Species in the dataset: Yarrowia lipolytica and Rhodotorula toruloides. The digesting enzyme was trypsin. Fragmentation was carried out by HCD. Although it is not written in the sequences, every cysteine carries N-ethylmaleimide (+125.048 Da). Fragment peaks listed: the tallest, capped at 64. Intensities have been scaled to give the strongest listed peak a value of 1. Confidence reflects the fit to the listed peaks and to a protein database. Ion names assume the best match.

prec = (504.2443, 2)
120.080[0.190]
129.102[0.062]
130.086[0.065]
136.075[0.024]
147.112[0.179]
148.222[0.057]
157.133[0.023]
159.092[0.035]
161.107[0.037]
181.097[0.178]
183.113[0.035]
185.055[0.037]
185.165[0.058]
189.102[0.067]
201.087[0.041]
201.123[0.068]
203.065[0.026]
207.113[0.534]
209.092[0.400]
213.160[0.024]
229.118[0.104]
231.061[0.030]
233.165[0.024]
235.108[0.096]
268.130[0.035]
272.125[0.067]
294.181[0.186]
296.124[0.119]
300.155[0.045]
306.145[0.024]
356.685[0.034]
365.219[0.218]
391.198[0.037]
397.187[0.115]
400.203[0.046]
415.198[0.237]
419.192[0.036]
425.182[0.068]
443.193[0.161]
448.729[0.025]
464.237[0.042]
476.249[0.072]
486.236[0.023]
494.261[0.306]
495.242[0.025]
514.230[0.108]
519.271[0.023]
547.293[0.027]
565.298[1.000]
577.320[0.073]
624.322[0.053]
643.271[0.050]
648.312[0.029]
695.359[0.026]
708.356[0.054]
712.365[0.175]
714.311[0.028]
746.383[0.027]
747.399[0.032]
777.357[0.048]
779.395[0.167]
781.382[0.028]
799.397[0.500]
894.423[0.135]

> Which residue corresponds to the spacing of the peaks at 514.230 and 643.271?
It works out to 129.041, which fits glutamate (E) (residue mass 129.043).

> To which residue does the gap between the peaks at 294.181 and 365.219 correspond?
Spacing 71.038 -> alanine (A), residue mass 71.037.

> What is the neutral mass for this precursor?
1006.474 Da, obtained as 2 × (m/z − 1.00728).

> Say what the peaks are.
120.080 [imm(F)] | 129.102 [y1-18] | 130.086 [y1-17] | 147.112 [y1] | 181.097 [a2] | 201.087 [AE internal] | 207.113 [SF-28 internal] | 209.092 [b2] | 235.108 [SF internal] | 268.130 [a3] | 272.125 [AEA internal] | 294.181 [y2] | 296.124 [b3] | 306.145 [SFA internal] | 356.685 [y6(2+)] | 365.219 [y3] | 391.198 [y7-18(2+)] | 400.203 [y7(2+)] | 415.198 [a4] | 419.192 [FAEA internal] | 425.182 [b4-18] | 443.193 [b4] | 448.729 [y8(2+)] | 476.249 [y4-18] | 486.236 [a5] | 494.261 [y4] | 495.242 [parent-18(2+)] | 514.230 [b5] | 547.293 [y5-18] | 565.298 [y5] | 643.271 [b6] | 712.365 [y6] | 714.311 [b7] | 781.382 [y7-18] | 799.397 [y7]

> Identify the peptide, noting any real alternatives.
{"(pyro)-EPSFAEAFK": "high, 90%"}

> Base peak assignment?
m/z 565.298 corresponds to y5, i.e. the last 5 residues (AEAFK), charge 1+.